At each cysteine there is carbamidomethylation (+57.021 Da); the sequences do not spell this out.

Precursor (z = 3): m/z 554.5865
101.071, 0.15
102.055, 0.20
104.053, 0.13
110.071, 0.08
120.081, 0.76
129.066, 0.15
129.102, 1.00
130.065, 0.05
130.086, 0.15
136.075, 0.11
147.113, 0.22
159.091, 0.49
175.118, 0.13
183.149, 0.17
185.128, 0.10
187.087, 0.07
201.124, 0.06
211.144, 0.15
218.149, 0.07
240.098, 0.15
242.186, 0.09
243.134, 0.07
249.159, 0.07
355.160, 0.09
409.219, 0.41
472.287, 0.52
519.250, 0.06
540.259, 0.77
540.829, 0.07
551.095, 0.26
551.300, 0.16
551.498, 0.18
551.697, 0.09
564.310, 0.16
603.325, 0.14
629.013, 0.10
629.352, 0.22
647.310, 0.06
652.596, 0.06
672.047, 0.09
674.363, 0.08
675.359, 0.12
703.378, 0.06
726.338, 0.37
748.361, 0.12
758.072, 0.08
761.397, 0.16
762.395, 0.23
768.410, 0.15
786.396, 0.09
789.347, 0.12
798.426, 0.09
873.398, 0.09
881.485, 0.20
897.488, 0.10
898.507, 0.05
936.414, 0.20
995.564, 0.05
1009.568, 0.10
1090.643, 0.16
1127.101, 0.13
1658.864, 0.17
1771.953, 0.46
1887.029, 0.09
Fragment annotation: 102.055 [imm E], 104.053 [imm M], 120.081 [imm F], 159.091 [imm W], 175.118 [y1], 211.144 [b2-NH3], 355.160 [y5-NH3(2+)], 409.219 [y3], 540.259 [y4], 726.338 [y5], 789.347 [b7], 873.398 [y6], 936.414 [b8]
Putative peptide: VKMEDGEFWMSFR
Match confidence: 90%
Alternatives: none found
PTMs: none
Molecular formula: C75H108N18O21S2
Theoretical neutral mass: 1660.7378 Da
Error: -0.1 ppm
Intensity explained: 34%
Bond coverage: 5 of 12
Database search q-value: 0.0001
Organism: Homo sapiens
Neutral mass: 1660.738 Da

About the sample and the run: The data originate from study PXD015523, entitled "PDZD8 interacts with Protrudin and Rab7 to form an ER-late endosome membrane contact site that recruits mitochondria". The sample was obtained from Homo sapiens. The sample: strain: HCT116; material: cells; treatment: DSP crosslinking; extract: immunoprecipitation, on-bead tryptic digest. Cleavage enzyme: trypsin. Acquired on Q Exactive Plus. The software merged each recognised isotope cluster into one peak at charge 1.